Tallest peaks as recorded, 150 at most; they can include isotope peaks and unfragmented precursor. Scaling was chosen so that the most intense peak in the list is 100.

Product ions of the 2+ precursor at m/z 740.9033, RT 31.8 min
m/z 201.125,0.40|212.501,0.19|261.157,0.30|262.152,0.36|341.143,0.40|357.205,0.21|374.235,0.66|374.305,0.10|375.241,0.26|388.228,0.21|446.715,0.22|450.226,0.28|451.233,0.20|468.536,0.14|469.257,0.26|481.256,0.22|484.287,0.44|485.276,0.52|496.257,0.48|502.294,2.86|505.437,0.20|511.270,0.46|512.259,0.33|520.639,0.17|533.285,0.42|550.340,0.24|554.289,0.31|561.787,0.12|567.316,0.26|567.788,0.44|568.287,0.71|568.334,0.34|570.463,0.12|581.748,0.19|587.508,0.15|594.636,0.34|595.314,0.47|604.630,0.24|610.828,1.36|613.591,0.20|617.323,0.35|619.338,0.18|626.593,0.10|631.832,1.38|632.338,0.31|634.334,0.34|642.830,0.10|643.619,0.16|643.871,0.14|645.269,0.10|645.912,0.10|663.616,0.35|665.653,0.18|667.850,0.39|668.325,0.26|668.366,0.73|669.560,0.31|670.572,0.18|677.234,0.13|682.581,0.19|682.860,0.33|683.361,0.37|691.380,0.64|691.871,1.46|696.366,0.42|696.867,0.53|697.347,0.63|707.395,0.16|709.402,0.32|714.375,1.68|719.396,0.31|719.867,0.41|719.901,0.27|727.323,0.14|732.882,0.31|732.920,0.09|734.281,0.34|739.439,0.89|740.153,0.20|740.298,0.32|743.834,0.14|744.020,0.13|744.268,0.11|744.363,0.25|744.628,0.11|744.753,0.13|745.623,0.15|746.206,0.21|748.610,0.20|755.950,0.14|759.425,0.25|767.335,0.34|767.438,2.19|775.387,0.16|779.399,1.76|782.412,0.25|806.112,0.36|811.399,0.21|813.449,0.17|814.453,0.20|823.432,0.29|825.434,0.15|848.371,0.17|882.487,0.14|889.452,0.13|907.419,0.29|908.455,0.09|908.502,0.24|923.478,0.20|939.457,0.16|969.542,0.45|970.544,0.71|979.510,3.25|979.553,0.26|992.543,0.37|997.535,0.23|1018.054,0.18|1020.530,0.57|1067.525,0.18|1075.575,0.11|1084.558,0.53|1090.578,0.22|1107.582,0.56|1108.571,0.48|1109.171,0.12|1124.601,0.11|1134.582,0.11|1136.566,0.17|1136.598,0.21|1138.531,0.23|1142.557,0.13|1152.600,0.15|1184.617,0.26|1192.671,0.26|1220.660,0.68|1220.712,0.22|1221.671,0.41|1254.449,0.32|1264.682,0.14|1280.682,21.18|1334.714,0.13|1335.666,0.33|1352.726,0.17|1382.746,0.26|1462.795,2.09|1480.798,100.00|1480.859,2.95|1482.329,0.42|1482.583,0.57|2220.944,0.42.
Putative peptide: VTPVDRVPDQLNK
Assignment confidence: 90%
Formula: C64H109N19O21 | Calculated monoisotopic mass: 1479.8045 Da | Matched intensity: 80% | Bonds covered: 10 of 12 | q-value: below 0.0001 | Protein's organism: Bos taurus
Annotation:
b2 201.13
y2 261.16
internal PDQ 341.14
y3-17 357.21
y3 374.24
y3 iso1 375.24
b9-18^2 481.26
y8^2 485.28
y4 502.29
b5 512.26
b10^2 554.29
internal PVDRV 567.32
b11^2 610.83
y5 617.32
y11-18^2 631.83
y11-18^2 iso1 632.34
b12^2 667.85
b6 668.37
y12-17^2 682.86
y12-17^2 iso1 683.36
y6-18 696.37
y6-17 697.35
y6 714.38
a7 739.44
b7 767.44
y7 813.45
y8 969.54
b9 979.51
y9-17 1067.53
y9 1084.56
b10 1107.58
b11 1220.66
b11 iso1 1221.67
y11 1280.68
precursor 1480.80

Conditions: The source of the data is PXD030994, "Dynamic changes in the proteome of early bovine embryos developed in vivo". The sample was sourced from Bos taurus. Sample details: strain: Holstein (donor dams); material: pooled embryos; setting: developed in vivo; time: 8-12 cell stage. Proteins were digested with trypsin. The mass spectrometer was timsTOF Pro.